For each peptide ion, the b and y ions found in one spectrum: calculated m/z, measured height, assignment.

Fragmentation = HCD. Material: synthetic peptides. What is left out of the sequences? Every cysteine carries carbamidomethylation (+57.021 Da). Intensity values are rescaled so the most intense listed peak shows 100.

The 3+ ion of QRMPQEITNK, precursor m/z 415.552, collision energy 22
147.113,7.3 y(1)
208.607,3.1 b(3)²⁺
238.147,6.0 y(4)²⁺
257.134,4.7 b(4)²⁺
261.156,6.7 y(2)
285.167,7.8 b(2)
321.163,13.7 b(5)²⁺
362.203,25.9 y(3)
385.684,7.8 b(6)²⁺
415.224,100.0 y(7)²⁺
416.207,82.0 b(3)
475.287,29.7 y(4)
480.745,1.5 y(8)²⁺
492.750,5.0 b(8)²⁺
513.260,13.4 b(4)
549.772,2.8 b(9)²⁺
558.795,5.4 y(9)²⁺
604.330,37.7 y(5)
641.319,4.4 b(5)
732.389,3.3 y(6)
770.361,6.4 b(6)
829.441,2.9 y(7)

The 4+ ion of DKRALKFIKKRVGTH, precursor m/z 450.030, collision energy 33
156.077,69.6 y(1)
200.619,1.0 b(3)²⁺
236.137,1.7 b(4)²⁺
244.129,0.7 b(2)
257.124,2.7 y(2)
285.161,0.9 y(5)²⁺
292.679,6.5 b(5)²⁺
313.535,6.0 y(8)³⁺
314.146,3.7 y(3)
349.209,9.8 y(6)²⁺
356.727,57.6 b(6)²⁺
362.557,42.1 y(9)³⁺
400.230,7.7 b(3)
405.256,15.5 y(10)³⁺
410.268,5.5 b(10)³⁺
413.256,66.4 y(7)²⁺
430.261,32.4 b(7)²⁺
442.950,2.4 y(11)³⁺
462.302,4.6 b(11)³⁺
466.630,2.0 y(12)³⁺
469.798,68.3 y(8)²⁺
471.267,11.4 b(4)
486.803,9.2 b(8)²⁺
495.324,3.0 b(12)³⁺
514.331,3.2 b(13)³⁺
518.663,11.0 y(13)³⁺
543.333,100.0 y(9)²⁺
548.014,17.3 b(14)³⁺
561.362,3.3 y(14)³⁺
569.315,8.9 y(5)
584.352,33.7 b(5)
607.380,16.9 y(10)²⁺
697.410,19.4 y(6)
712.446,19.9 b(6)
825.505,15.5 y(7)
859.515,2.1 b(7)
938.589,1.3 y(8)
972.599,1.3 b(8)
1085.658,1.1 y(9)

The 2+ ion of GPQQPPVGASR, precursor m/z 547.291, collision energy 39
155.081,25.4 b(2)
175.119,14.6 y(1)
283.140,8.7 b(3)
390.210,15.4 y(4)
411.199,8.5 b(4)
470.254,10.7 y(9)²⁺
489.278,4.8 y(5)
508.251,9.7 b(5)
586.331,100.0 y(6)
939.501,9.1 y(9)